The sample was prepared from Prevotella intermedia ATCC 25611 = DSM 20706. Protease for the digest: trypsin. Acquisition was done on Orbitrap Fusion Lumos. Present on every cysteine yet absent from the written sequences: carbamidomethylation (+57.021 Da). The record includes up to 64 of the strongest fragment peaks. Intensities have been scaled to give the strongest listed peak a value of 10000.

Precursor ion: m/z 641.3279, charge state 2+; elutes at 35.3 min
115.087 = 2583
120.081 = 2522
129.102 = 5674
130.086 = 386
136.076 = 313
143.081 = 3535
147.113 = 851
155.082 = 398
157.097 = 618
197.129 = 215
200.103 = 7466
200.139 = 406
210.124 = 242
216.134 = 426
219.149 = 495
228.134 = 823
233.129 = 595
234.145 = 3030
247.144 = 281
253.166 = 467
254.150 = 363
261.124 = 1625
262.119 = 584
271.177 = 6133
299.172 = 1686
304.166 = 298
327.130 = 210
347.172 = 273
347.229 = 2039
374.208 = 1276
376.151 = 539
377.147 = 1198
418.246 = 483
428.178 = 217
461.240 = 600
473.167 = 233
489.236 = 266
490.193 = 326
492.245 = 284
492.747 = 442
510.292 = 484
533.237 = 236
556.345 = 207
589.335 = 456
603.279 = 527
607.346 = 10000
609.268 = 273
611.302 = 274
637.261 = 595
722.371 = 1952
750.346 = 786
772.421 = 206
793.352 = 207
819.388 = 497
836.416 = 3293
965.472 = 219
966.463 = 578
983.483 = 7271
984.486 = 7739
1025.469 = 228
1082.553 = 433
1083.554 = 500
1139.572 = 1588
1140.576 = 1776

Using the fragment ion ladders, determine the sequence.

Neutral mass 1280.641 Da (precursor m/z 641.3279, 2+).

The y ions, taken from the C-terminus, build up from water plus a proton (19.018):
y1 147.113: +128.095 = K
y2 234.145: +87.032 = S
y3 347.229: +113.084 = L/I
y4 510.292: +163.063 = Y
y5 607.346: +97.054 = P
y6 722.371: +115.025 = D
y7 836.416: +114.045 = N
y8 983.483: +147.067 = F
y9 1082.553: +99.070 = V
y10 1139.572: +57.019 = G
MH+ minus the last y ion: 142.08 = maybe A + A

Reading the b ions from the N-terminus, with a proton (1.007) as the start:
b2 143.081: +142.074 = maybe A + A
b3 200.103: +57.022 = G
b4 299.172: +99.069 = V

So far the sequence reads [gap 142.074]GVFNDPYLSK, with masses in place of the unread parts. L is written for L/I.

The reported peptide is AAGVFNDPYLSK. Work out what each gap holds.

142.074 = AA (calculated 142.074)
The whole peptide comes to 1280.640 Da, against 1280.641 measured.

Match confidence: 99%
Explained peaks:
y1	147.11
y2	234.15
y3	347.23
y4	510.29
y5	607.35
y6	722.37
y7	836.42
y8	983.48
y8²⁺	492.25
y9	1082.55
y10	1139.57
b2	143.08
b3	200.10
b4	299.17
y1-H2O	129.10
y1-NH3	130.09
y2-H2O	216.13
y5-H2O	589.34
y7-NH3	819.39
y8-H2O	965.47
y8-NH3	966.46
a2	115.09
a4	271.18
internal-GV	157.10
internal-VF-CO	219.15
internal-AGV	228.13
internal-PY-CO	233.13
internal-VF	247.14
internal-PY	261.12
internal-FN	262.12
internal-GVF	304.17
internal-NDP	327.13
internal-PYL	374.21
internal-DPY	376.15
internal-FND	377.15
internal-PYLS	461.24
internal-DPYL	489.24
internal-NDPY	490.19
immonium F	120.08
immonium Y	136.08
y8 13C	984.49
y9 13C	1083.55
y10 13C	1140.58